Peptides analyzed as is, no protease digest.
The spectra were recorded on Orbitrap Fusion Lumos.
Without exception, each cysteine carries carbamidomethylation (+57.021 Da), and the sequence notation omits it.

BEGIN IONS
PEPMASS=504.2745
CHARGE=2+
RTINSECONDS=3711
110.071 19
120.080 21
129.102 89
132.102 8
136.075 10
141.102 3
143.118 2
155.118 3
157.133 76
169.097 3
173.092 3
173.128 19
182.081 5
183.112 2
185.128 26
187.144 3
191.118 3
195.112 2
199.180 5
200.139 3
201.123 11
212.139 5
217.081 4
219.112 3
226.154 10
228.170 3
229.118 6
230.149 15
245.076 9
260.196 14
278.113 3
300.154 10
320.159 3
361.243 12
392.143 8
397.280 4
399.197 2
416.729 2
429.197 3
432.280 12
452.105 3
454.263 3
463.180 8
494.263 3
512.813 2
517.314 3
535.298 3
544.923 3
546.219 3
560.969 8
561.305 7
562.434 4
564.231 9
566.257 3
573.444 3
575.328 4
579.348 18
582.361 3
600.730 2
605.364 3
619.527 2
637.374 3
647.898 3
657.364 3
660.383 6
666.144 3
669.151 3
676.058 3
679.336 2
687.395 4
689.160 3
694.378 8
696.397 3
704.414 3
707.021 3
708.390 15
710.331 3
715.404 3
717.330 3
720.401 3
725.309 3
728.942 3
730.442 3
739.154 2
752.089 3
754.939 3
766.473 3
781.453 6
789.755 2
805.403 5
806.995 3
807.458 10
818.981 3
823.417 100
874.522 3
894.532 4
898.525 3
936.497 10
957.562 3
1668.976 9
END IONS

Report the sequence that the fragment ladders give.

The precursor at m/z 504.2745 with charge 2+ has a neutral mass of 1006.534 Da.

The y series is read from the C-terminus and starts from water plus a proton (19.018):
y1 132.102: +113.084 = L/I
y2 260.196: +128.094 = K
y3 361.243: +101.047 = T
y4 432.280: +71.037 = A
y5 579.348: +147.068 = F
y6 708.390: +129.042 = E
y7 823.417: +115.027 = D
y8 936.497: +113.080 = L/I
Subtracting the last y ion from MH+: 71.04 = A

The b-ion series, read from the N-terminus, with a start of 1.007 (one proton):
b2 185.128: +184.121 = a gap consistent with A + L/I
b3 300.154: +115.026 = D
b4 429.197: +129.043 = E

This spectrum was matched to ALDEFATKL, which has a computed mass of 1006.534 Da. Caveat: nothing in these steps tells L from I.

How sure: confident, 99%
Marked peaks: y(7) = 823.417, a(2) = 157.133, b(2) = 185.128, F immonium = 120.080, y(5) = 579.348, int. TK = 230.149, y(6) = 708.390, y(2) = 260.196, y(4) = 432.280, y(3) = 361.243, int. LD-CO = 201.123, y(8) = 936.497, b(3) = 300.154, int. DE = 245.076, int. DEF = 392.143, int. DEFA = 463.180, y(1) = 132.102, int. LD = 229.118, y(7)-H2O = 805.403, int. TK-H2O = 212.139, int. DE-CO = 217.081, int. AT = 173.092, int. FA-CO = 191.118, b(4) = 429.197, int. FAT = 320.159, int. FA = 219.112